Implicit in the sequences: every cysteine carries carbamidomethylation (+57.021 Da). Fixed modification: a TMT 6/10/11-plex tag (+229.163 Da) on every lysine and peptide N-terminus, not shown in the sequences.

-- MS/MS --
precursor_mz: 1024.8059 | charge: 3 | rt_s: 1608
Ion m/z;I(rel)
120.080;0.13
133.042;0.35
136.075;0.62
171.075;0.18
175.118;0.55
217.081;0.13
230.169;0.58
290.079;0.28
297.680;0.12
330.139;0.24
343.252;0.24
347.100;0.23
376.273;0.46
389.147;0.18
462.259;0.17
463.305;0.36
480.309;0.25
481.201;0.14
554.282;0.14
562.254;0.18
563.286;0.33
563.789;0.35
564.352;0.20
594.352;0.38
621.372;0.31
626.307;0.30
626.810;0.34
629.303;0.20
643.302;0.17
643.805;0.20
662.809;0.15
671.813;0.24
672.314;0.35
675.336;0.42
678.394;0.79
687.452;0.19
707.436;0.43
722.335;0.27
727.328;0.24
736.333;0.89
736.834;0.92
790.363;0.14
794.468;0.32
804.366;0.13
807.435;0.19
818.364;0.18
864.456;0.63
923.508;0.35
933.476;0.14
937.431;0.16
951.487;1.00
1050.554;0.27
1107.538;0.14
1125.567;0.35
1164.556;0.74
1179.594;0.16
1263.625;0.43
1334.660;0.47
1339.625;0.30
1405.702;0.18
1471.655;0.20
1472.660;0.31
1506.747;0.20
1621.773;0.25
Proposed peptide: IHNLSESDCGEYVCEVSGEGGTSK
Match probability: 0.99
Elemental formula: C121[13C]8H204N32[15N]2O48S2
Calculated monoisotopic mass: 3071.4218 Da
Intensity explained: 70%
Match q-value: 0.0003
Fragment ions: y(1) at 376.273; y(2) at 463.305; y(3) at 564.352; y(4) at 621.372; y(5) at 678.394; y(6) at 807.435; y(7) at 864.456; y(8) at 951.487; y(9) at 1050.554; y(10) at 1179.594; y(11) at 1339.625; b(1) at 343.252; b(2) at 480.309; b(3) at 594.352; b(3)++ at 297.680; b(4) at 707.436; b(5) at 794.468; b(6) at 923.508; b(6)++ at 462.259; b(8) at 1125.567; b(8)++ at 563.286; b(9)++ at 643.302; b(10)++ at 671.813; b(11) at 1471.655; b(11)++ at 736.333; y(8)-H2O at 933.476; b(8)-H2O++ at 554.282; b(10)-H2O++ at 662.809; b(11)-H2O++ at 727.328; internal SE at 217.081; internal CE at 290.079; internal CGE at 347.100; internal VCE at 389.147; immonium C(cam) at 133.042; immonium Y at 136.075; tag ion at 230.169; b(8)++ 13C at 563.789; b(9)++ 13C at 643.805; b(10)++ 13C at 672.314; b(11)++ 13C at 736.834; b(11) 13C at 1472.660

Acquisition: The digesting enzyme was trypsin. The spectra were recorded with HCD fragmentation.